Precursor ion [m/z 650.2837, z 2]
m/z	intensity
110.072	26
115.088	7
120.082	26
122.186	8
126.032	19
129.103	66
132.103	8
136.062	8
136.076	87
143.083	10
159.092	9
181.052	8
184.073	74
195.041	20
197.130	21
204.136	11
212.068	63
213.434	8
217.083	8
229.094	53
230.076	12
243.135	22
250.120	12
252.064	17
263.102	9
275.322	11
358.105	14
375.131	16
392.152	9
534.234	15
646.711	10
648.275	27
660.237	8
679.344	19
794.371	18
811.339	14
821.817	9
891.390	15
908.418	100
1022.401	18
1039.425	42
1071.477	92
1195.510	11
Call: NNYNDRFDEI (confident, 99%)
Mods: none
Calculated monoisotopic mass: 1298.5527 Da
Mass error: +0.1 ppm
Backbone bonds with an ion: 6 of 9
Protein: 60S ribosomal protein L7a (A0A913YCB9)
Observed mass: 1298.553 Da
Peptide ends: one end was not made by the enzyme
Residues the ladder does not order: R6-D8
Explained peaks: y1+ (132.10); y5+ (679.34); y6+ (794.37); y7+ (908.42); y8+ (1071.48); b2+ (229.09); b8+ (1039.43); y2-H2O+ (243.14); y7-NH3+ (891.39); b2-NH3+ (212.07); b3-NH3+ (375.13); b8-NH3+ (1022.40); int(ND) (230.08); int(FD) (263.10); int(DRFD) (534.23); Imm-F (120.08); Imm-Y (136.08)

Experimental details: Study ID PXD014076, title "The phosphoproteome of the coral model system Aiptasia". Species: Exaiptasia diaphana. Recorded for this sample: material: whole anemones; extract: TiO2 phosphopeptide enrichment after high pH fractionation. The protein sample was treated with trypsin for digestion. Charge deconvolution was applied to those fragments whose charge was readable.